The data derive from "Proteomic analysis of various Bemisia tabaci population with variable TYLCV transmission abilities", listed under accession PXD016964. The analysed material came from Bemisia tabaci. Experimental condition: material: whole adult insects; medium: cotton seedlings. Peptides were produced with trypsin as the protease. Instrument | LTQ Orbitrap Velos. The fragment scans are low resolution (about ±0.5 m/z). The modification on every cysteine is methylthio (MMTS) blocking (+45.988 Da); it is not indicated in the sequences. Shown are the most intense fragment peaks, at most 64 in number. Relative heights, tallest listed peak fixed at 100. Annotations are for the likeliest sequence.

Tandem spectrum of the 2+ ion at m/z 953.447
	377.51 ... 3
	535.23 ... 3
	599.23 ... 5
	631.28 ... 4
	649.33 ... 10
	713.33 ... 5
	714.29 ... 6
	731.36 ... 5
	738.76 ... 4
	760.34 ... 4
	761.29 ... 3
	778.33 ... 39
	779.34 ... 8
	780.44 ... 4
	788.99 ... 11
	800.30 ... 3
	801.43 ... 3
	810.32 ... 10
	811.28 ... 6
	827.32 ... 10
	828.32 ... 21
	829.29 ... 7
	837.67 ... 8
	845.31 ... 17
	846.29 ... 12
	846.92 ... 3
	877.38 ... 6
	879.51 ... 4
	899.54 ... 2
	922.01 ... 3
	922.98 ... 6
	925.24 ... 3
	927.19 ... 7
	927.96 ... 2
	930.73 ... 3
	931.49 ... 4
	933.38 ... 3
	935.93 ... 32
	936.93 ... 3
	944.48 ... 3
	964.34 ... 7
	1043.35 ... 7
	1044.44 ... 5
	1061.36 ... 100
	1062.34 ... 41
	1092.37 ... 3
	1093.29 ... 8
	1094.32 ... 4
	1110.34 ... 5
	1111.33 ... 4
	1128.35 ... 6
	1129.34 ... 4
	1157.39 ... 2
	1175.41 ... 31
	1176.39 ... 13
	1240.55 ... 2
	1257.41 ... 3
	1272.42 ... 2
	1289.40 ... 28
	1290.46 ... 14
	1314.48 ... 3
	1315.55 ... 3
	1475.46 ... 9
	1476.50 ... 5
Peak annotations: y5 535.23, y6 +N 649.33, y7 +E 778.33, y8 +V 877.38, y9 +S 964.34, y10 +P 1061.36, y11 +N 1175.41, y12 +N 1289.40, y13 +W 1475.46, y14++ +T 788.99, b6 731.36, b7 +N 845.31, b10 +PSV 1128.35, b11 +E 1257.41, y6-H2O 631.28, y7-H2O 760.34, y10-H2O 1043.35, y11-H2O 1157.39, y12-NH3 1272.42, b5-H2O 599.23, b6-H2O 713.33, b6-NH3 714.29, b7-H2O 827.32, b7-NH3 828.32, b8-NH3 925.24, b10-H2O 1110.34, b11-NH3 1240.55, prec-H2O++ 944.48, y7 M+1 779.34, b7-NH3 M+1 829.29, b7 M+1 846.29, y10 M+1 1062.34, b10 M+1 1129.34, y11 M+1 1176.39, y12 M+1 1290.46, y13 M+1 1476.50
Interpretation: TIDTWNNPSVENSATEK (0.99)
PTMs: none | Chemical formula: C80H124N22O32 | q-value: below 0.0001 | From protein: UBA domain-containing protein (BEMITA_LOCUS12411, A0A9P0G1C5) | Position in protein: 264-280 | Protein's organism: Bemisia tabaci | Neutral mass: 1904.879 Da | Residues the ladder does not order: T1-D3, S13-K17